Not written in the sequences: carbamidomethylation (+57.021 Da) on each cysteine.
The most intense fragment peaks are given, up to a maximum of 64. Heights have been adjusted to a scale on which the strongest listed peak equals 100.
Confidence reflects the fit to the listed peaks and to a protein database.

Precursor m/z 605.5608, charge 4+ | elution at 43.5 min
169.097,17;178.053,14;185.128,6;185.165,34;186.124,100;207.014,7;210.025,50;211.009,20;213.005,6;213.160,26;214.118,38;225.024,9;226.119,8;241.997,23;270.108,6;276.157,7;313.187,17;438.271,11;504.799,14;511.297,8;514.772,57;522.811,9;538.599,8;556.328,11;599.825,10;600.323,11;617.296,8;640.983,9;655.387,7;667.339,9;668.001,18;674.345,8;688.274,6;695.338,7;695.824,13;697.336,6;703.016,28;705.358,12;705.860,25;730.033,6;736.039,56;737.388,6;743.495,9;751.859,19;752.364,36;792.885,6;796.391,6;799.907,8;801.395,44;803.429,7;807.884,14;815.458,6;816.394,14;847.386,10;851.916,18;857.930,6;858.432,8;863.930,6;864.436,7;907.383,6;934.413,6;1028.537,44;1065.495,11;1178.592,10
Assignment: NVVSVGHQSTPDGLPQLEREEK
Match probability: 0.90
Mods: none
Formula: C102H167N31O37
Monoisotopic mass: 2418.2139 Da
Backbone bonds with an ion: 10 of 21
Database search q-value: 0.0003
From protein: Zinc finger protein 45 (ZNF45, Q02386)
Residues: 43-64
Taxon: Homo sapiens
Observed mass: 2418.214 Da
Residues the ladder does not order: N1-V2, S4-V5, G6-H7, S9-T10, P11-D12, G13-L14, P15-Q16, L17-E20, E21-K22
Peak assignments: 186.124 a2; 214.118 b2; 270.108 int. PDG; 276.157 y2; 313.187 b3; 514.772 y8^2; 599.825 y10^2; 600.323 y10^2 13C; 640.983 y17^3; 703.016 y19^3; 705.860 y12^2; 736.039 y20^3; 799.907 y14^2; 803.429 y6; 863.930 y15^2; 864.436 y15^2 13C; 1028.537 y8

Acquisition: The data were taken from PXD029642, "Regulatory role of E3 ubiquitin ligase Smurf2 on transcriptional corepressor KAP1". In terms of species, the sample is from Homo sapiens. Sample conditions: strain: HEK293T; material: cells; genotype: FLAG-KAP1 overexpression. Cleavage enzyme: trypsin. Data were collected with HCD fragmentation on Q Exactive.